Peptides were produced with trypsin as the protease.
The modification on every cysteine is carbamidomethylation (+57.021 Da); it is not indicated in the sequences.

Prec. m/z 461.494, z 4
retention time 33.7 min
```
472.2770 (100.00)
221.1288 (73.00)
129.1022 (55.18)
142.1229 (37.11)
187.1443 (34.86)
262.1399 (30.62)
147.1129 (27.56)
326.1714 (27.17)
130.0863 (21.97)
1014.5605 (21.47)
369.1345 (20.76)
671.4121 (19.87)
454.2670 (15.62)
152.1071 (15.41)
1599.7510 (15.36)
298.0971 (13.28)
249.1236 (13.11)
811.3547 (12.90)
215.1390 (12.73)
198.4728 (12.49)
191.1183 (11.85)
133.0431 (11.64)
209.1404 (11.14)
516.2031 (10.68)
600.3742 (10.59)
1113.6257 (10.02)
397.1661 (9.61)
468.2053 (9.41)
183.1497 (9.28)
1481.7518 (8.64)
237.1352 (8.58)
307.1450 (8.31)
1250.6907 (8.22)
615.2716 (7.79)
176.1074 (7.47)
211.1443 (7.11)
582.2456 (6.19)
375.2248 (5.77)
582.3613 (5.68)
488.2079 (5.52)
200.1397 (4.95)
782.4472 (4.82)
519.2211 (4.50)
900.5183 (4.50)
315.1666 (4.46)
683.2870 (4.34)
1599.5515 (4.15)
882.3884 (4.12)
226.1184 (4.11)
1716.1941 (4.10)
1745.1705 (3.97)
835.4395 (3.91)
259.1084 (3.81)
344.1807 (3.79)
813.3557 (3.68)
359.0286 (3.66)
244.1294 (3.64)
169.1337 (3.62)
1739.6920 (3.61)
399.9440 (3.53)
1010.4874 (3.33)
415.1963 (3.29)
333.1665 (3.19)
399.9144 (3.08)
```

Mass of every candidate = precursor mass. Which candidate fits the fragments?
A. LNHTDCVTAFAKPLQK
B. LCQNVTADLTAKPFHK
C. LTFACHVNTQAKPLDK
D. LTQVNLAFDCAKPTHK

Chosen: C (LTFACHVNTQAKPLDK).

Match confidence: 99%
Explained peaks:
ion	m/z
y1-H2O	129.1022
y1-NH3	130.0863
Imm-C(cam)	133.0431
y1	147.1129
internal PL-CO	183.1497
a2	187.1443
internal AK	200.1397
internal HV-CO	209.1404
internal PL	211.1443
b2	215.1390
internal TF-CO	221.1288
internal HV	237.1352
y2-H2O	244.1294
internal TF	249.1236
y2	262.1399
internal CH	298.0971
internal VNT	315.1666
internal PLD	326.1714
internal ACH	369.1345
y3	375.2248
internal CHV	397.1661
internal NTQA	415.1963
y4-H2O	454.2670
internal ACHV	468.2053
y4	472.2770
internal FACH	516.2031
y5-H2O	582.3613
y5	600.3742
y6	671.4121
y7-NH3	782.4472
y8	900.5183
y9	1014.5605
y10	1113.6257
y11	1250.6907
y13	1481.7518